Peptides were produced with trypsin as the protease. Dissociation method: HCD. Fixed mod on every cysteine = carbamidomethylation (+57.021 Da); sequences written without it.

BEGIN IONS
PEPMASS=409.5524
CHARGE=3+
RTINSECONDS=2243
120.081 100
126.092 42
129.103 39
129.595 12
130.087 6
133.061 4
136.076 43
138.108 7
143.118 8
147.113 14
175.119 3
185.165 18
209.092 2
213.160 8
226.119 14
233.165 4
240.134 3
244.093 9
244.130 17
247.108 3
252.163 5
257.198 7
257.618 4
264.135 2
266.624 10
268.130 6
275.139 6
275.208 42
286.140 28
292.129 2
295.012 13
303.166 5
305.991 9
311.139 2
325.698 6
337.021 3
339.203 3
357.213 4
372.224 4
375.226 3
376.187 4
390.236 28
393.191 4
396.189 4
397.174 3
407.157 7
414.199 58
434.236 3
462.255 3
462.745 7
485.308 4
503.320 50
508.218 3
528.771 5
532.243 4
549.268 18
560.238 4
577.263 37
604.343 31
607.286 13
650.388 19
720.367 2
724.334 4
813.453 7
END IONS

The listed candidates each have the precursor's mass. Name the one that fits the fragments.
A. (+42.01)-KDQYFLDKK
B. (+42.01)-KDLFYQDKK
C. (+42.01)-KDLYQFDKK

(+42.01)-KDQYFLDKK, choice A. Counting the matched b and y ions gives 14 for A, 6 for B and 6 for C.

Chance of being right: 99%
Explained peaks: 120.081 = immonium F | 129.103 = y1-H2O+ | 129.595 = y2-NH3++ | 130.087 = y1-NH3+ | 136.076 = immonium Y | 138.108 = y2++ | 143.118 = a1+ | 147.113 = y1+ | 244.093 = int DQ | 244.130 = int DK | 252.163 = y4++ | 257.198 = y2-H2O+ | 264.135 = int QY-CO | 268.130 = b2-H2O+ | 275.208 = y2+ | 286.140 = b2+ | 292.129 = int QY | 311.139 = int YF | 325.698 = y5++ | 357.213 = int LDK | 372.224 = y3-H2O+ | 376.187 = int FLD | 390.236 = y3+ | 396.189 = b3-H2O+ | 397.174 = b3-NH3+ | 407.157 = int DQY | 414.199 = b3+ | 462.255 = y7-H2O++ | 462.745 = y7-NH3++ | 485.308 = y4-H2O+ | 503.320 = y4+ | 528.771 = y8++ | 549.268 = a4+ | 560.238 = b4-NH3+ | 577.263 = b4+ | 650.388 = y5+ | 724.334 = b5+ | 813.453 = y6+